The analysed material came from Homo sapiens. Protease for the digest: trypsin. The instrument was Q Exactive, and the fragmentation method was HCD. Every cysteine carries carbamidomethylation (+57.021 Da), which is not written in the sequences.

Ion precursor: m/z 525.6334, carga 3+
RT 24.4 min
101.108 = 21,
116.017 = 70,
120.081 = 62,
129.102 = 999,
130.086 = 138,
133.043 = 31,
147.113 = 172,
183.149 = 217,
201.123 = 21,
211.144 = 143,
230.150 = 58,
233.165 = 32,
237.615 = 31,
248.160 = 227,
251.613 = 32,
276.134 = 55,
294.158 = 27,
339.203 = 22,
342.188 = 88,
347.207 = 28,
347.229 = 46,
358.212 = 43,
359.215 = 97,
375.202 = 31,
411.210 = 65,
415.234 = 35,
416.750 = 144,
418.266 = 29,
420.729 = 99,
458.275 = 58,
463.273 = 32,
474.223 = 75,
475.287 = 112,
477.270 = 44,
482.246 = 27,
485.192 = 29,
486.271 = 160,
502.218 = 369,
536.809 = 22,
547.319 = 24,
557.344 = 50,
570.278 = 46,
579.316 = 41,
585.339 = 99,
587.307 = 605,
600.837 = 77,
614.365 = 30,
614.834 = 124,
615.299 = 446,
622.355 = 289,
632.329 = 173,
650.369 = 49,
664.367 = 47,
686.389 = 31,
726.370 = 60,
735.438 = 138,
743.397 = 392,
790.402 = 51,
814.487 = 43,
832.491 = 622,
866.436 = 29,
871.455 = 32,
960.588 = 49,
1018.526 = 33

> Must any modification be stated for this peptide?
Nope.

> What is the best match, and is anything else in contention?
RGQCIKPLFGAVTK [0.99]

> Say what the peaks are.
147.113 y1 | 248.160 y2 | 347.229 y3 | 418.266 y4 | 475.287 y5 | 622.355 y6 | 735.438 y7 | 832.491 y8 | 416.750 y8++ | 960.588 y9 | 342.188 b3 | 502.218 b4 | 251.613 b4++ | 615.299 b5 | 743.397 b6 | 420.729 b7++ | 477.270 b8++ | 579.316 b10++ | 614.834 b11++ | 664.367 b12++ | 129.102 y1-H2O | 130.086 y1-NH3 | 230.150 y2-H2O | 201.123 y4-NH3++ | 359.215 y7-H2O++ | 814.487 y8-H2O | 485.192 b4-NH3 | 726.370 b6-NH3 | 474.223 a4 | 587.307 a5 | 183.149 internal-PL-CO | 211.144 internal-PL | 276.134 internal-FGA | 358.212 internal-PLF | 375.202 internal-FGAV | 415.234 internal-PLFG | 486.271 internal-PLFGA | 585.339 internal-PLFGAV | 101.108 K immonium | 120.081 F immonium | 133.043 C(cam) immonium